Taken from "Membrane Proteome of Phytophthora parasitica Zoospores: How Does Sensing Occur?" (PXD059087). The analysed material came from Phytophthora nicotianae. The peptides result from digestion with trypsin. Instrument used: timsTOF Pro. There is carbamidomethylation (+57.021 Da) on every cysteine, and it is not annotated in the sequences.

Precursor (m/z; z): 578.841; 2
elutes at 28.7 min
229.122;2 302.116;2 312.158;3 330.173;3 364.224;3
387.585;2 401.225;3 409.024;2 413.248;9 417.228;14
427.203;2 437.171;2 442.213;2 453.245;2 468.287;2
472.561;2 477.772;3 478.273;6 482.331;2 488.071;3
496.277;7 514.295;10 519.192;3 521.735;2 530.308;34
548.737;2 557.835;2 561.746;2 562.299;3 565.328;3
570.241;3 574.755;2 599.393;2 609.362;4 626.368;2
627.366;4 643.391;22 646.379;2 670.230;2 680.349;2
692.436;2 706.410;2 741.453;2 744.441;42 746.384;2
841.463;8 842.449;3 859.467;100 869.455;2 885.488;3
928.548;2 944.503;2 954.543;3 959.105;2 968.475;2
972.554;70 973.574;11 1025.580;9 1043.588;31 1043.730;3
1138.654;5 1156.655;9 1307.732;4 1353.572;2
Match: IAIDTIINQR (confidence 99%)
Modified residues: none | Cleavages seen: 7 of 9 | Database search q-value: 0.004 | Neutral mass: 1155.667 Da
Annotation:
859.467	y7
972.554	y8
744.441	y6
530.308	y4
1043.588	y9
643.391	y5
417.228	y3
514.295	b5
413.248	b4
1025.580	y9-H2O
841.463	y7-H2O
496.277	b5-H2O
478.273	y8-NH3++
609.362	b6-H2O
627.366	b6
954.543	y8-H2O
477.772	y8-H2O++
842.449	y7-NH3
229.122	ID internal
626.368	y5-NH3